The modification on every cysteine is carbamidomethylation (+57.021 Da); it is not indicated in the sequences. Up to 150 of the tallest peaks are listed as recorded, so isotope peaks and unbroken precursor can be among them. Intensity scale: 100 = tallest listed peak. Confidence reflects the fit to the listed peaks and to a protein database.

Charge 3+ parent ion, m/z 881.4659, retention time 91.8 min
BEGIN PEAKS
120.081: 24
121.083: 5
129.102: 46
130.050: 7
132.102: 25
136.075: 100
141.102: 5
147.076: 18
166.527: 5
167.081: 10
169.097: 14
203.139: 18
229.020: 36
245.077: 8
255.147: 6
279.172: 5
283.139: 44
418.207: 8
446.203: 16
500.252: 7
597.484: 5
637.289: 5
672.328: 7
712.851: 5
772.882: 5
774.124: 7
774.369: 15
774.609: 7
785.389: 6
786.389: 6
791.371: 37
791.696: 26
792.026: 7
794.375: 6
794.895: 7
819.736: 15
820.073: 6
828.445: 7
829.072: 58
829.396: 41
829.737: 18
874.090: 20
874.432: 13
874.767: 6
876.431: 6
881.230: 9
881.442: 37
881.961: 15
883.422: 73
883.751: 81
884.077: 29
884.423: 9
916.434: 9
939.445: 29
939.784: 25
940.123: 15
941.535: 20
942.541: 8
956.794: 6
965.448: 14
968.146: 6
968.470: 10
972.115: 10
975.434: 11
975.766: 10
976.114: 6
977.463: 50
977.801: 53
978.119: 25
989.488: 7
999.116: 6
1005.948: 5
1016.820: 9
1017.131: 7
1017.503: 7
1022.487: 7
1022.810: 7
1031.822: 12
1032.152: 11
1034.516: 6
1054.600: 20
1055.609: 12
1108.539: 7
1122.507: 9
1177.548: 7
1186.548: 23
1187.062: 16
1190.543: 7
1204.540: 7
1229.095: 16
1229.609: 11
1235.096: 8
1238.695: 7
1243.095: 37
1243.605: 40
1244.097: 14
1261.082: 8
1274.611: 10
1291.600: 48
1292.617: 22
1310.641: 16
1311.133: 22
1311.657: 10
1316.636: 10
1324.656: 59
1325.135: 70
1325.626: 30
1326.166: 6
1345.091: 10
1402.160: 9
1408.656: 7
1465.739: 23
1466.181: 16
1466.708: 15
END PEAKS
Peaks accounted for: 147.076 (y1 +Q); 1291.600 (y12); 794.895 (y15^2+ +PSL); 828.445 (b8); 941.535 (b9 +L); 1054.600 (b10 +L); 1238.695 (b12 +PS); 130.050 (y1-17); 916.434 (y8-17); 1177.548 (y11-17); 786.389 (y15-17^2+); 942.541 (b9 13C); 1055.609 (b10 13C)
First choice: KLIGSVDDLLPSLPSSSRTEIEGTQ
Certainty: 0.90
Modified residues: none; Chemical formula: C113H192N30O42; Share of listed intensity explained: 9%; From protein: Protein-tyrosine kinase 2-beta (PTK2B, Q14289); Position in protein: 919-943; Protein's organism: Homo sapiens

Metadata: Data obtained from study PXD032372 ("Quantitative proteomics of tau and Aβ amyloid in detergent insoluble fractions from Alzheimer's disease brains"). organism=Homo sapiens. Sample details: material: frontal cortex; clinical group: Alzheimer's disease. The enzyme used for digestion was Lys-N. Acquisition details: instrument Orbitrap Eclipse, fragmentation HCD.